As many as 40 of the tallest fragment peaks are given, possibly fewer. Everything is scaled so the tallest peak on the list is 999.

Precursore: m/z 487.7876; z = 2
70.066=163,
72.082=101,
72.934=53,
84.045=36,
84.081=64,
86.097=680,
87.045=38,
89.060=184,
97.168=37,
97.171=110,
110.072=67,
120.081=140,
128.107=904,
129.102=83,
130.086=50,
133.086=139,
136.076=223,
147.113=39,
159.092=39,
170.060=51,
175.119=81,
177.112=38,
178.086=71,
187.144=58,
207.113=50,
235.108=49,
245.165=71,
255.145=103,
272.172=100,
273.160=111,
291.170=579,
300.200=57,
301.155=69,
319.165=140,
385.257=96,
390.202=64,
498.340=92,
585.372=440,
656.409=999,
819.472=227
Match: [+42.0106]-LYASLLPR
P(correct): 0.85
Lower-ranked matches: n/a
PTMs: acetylation on the N-terminus
Elemental formula: C46H75N11O12
Calculated monoisotopic mass: 973.5597 Da
Cleavages seen: 7 of 7
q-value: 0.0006
Organism: Drosophila melanogaster
Measured neutral mass: 973.561 Da
Stretches of unproven order: none
Peak assignments: 70.066 imm. P, 86.097 imm. L/I, 128.107 a(1), 136.076 imm. Y, 175.119 y(1), 207.113 internal-YA-CO, 235.108 internal-YA, 255.145 y(2)-NH3, 272.172 y(2), 291.170 a(2), 301.155 b(2)-H2O, 319.165 b(2), 385.257 y(3), 390.202 b(3), 498.340 y(4), 585.372 y(5), 656.409 y(6), 819.472 y(7)

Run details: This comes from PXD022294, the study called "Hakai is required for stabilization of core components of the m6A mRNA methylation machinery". The sample derives from Drosophila melanogaster. Recorded for this sample: strain: S2R+; material: cells; genotype: control knockdown (lacZ dsRNA). Enzyme: trypsin. Instrument = Q Exactive Plus; fragmentation = HCD.